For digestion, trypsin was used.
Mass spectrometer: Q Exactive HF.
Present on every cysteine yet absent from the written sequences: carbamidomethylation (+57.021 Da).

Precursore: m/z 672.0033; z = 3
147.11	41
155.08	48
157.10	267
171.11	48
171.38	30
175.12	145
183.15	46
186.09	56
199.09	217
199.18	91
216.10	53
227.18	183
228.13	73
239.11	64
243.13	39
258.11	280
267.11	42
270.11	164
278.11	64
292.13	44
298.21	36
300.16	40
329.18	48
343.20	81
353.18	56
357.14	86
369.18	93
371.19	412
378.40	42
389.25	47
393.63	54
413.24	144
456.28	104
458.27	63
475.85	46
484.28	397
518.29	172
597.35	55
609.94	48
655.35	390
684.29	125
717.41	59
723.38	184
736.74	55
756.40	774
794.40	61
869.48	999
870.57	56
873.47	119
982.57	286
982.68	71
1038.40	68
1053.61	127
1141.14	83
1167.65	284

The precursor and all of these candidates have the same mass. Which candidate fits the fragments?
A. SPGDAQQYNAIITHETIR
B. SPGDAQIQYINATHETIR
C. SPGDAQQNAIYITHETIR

The peptide is SPGDAQQYNAIITHETIR (A). Matched fragment ions of the b and y series: 11 for A, 6 for B and 8 for C.

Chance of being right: 0.99
Fragment assignments:
155.08,int PG
157.10,a2
175.12,y1
186.09,int NA
199.18,int II-CO
227.18,int II
239.11,int TH
267.11,int HE
270.11,int PGD
278.11,int YN
292.13,int QY
298.21,int AII
357.14,b4
389.25,y3
518.29,y4
655.35,y5
684.29,b7
756.40,y6
869.48,y7
982.57,y8
1053.61,y9
1167.65,y10